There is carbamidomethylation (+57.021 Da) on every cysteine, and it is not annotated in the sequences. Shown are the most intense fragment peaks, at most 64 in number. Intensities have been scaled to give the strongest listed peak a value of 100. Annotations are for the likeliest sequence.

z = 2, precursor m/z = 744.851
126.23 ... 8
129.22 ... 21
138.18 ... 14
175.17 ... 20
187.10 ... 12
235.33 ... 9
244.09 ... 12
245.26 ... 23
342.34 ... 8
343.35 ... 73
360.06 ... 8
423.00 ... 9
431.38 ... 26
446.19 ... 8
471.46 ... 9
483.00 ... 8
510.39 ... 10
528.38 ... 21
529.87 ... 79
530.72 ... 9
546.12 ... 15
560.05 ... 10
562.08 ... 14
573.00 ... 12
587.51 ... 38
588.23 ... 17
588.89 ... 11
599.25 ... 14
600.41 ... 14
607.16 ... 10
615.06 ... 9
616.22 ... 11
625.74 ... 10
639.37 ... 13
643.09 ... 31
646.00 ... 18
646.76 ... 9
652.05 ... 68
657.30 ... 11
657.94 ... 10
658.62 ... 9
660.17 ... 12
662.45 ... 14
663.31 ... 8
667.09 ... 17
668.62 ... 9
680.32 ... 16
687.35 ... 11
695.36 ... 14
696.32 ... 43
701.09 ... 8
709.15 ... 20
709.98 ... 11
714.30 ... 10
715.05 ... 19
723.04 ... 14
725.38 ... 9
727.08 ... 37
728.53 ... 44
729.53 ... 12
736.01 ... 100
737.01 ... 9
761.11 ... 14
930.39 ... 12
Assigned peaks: y1 (175.17), b2 (187.10), y3 (343.35), b4 (431.38), y4 (471.46), y5-H2O (510.39), y5 (528.38), y10++ (529.87), y11++ (587.51), y6-H2O (639.37), y12-H2O++ (643.09), y12++ (652.05), y6 (657.30), y7 (728.53), y7 isotope (729.53), p-H2O++ (736.01), y9 (930.39)
Candidate peptides:
1. ADEDKSDAEGKPAR - 99%
Modified residues: none; Molecular formula: C59H97N19O26; Intensity explained: 48%; Bond coverage: 10 of 13; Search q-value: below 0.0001; Source protein: Transcription elongation factor A protein-like 5 (Tceal5, Q8CCT4); Taxon: Mus musculus; Order not fixed by the main ion series: A1-D2, S6-D7, P12-A13

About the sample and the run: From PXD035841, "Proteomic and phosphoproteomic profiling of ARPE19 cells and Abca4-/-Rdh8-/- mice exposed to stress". The study's record names Homo sapiens and Mus musculus. Experimental condition: genotype: Abca4-/-Rdh8-/- double knockout; material: retina. The proteins were cleaved with trypsin. Spectra were recorded on Orbitrap Fusion Lumos using HCD fragmentation. MS2 resolution: low (0.5 m/z tolerance).